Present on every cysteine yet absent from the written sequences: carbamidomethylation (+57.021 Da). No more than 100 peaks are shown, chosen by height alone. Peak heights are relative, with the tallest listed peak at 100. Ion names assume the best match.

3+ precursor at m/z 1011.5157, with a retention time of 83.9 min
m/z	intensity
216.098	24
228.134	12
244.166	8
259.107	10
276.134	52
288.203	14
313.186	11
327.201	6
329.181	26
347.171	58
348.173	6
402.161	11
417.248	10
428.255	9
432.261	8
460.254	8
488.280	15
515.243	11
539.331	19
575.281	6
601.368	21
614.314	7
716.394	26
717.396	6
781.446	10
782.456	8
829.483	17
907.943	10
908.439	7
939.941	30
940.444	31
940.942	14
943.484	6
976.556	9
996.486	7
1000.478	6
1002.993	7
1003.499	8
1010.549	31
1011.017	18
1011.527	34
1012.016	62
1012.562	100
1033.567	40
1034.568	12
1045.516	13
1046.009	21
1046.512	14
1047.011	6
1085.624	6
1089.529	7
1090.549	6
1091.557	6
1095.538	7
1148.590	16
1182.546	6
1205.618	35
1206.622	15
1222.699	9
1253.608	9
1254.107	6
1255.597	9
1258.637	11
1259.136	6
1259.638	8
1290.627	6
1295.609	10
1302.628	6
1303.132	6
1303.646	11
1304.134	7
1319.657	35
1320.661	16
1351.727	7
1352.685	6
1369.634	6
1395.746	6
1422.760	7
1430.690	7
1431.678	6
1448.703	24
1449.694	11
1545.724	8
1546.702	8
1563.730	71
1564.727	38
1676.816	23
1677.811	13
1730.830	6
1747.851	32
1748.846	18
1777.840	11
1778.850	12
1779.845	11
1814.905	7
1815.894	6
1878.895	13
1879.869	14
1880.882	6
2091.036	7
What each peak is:
y11 1255.597
y12 1369.634
y17 1878.895
y17 2+ 939.941
y18 2+ 996.486
y23 2+ 1253.608
y25 2+ 1352.685
b2 216.098
b3 329.181
b4 428.255
y17-CH4SO 2+ 907.943
y17-CH4SO 2+ 13C 908.439
y17 2+ 13C 940.444
y17 2+ 13C2 940.942
y23 2+ 13C 1254.107
Suggested sequence: SQLVVDTLNAIPGFHANPAM(ox)GAMYVFPR (0.55); else SQLVVDTLNAIPGFHANPAMGAM(ox)YVFPR (0.30)
Protein match: alanine transaminase (A0A7M7GC84); Taxon: Nasonia vitripennis; Measured neutral mass: 3031.525 Da
Probably co-isolated: FQAIDENGDGFIDLAELR, 2+, precursor 1011.99. Ions: b2 276.134, y2 288.203, b3 347.171, y3 417.248, b4 460.254, y4 488.280, b5 575.281, y5 601.368, y6 716.394, y7 829.483, y9 1033.567, y10 1148.590, y11 1205.618, y12 1319.657, y13 1448.703, y14 1563.730, y15 1676.816, y16 1747.851

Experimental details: The origin of the sample is Nasonia vitripennis. Digestion of the proteins employed trypsin. Source instrument: Q Exactive HF.